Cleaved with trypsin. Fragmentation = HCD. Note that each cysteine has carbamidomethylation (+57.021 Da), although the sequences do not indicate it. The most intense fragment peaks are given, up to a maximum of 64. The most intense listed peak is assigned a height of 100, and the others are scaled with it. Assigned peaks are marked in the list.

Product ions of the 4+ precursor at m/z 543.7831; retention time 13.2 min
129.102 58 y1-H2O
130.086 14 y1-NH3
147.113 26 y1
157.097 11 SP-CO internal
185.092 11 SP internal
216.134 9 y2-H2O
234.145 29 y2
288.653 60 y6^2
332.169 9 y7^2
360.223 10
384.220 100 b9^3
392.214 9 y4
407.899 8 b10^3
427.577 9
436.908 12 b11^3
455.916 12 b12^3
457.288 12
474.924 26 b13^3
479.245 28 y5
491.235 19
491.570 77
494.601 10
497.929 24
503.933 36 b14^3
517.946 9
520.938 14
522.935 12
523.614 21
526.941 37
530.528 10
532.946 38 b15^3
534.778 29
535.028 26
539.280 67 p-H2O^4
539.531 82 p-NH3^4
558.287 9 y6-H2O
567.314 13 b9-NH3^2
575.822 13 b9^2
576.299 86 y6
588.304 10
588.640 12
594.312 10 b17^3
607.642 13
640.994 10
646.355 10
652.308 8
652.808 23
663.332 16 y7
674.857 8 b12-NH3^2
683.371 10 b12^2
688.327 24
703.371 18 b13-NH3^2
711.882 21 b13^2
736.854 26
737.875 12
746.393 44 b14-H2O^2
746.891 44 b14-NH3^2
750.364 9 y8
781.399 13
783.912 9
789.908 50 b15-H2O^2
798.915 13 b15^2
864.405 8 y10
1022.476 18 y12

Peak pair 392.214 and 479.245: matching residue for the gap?
The residue matching the gap of 87.031 is serine (S), residue mass 87.032.

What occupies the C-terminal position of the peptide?
That is lysine (K).

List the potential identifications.
LRRVQRPEDASGGSSPSGTSK (prob. 99%)